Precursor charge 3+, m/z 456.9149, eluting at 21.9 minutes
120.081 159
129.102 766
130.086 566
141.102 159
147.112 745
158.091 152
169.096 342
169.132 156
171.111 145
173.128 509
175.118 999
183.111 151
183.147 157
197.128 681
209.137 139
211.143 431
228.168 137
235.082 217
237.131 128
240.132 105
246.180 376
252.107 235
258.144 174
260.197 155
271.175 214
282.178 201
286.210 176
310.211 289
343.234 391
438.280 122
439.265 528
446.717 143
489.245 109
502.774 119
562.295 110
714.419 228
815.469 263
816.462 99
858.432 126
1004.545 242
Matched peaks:
- 120.081: immonium F
- 129.102: y1-H2O
- 130.086: y1-NH3
- 147.112: y1
- 258.144: y2-H2O
- 489.245: b8-NH3++
- 502.774: y8++
- 562.295: y9-H2O++
- 1004.545: y8
Suggested sequence: INHTFRPQVEK, tentative

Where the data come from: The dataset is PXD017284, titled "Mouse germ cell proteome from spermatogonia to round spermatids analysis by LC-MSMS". This one is from Mus musculus. Experimental condition: material: male germ cells; fraction: fraction 4. The proteins were cleaved with trypsin. Which instrument and fragmentation? Q Exactive HF and HCD.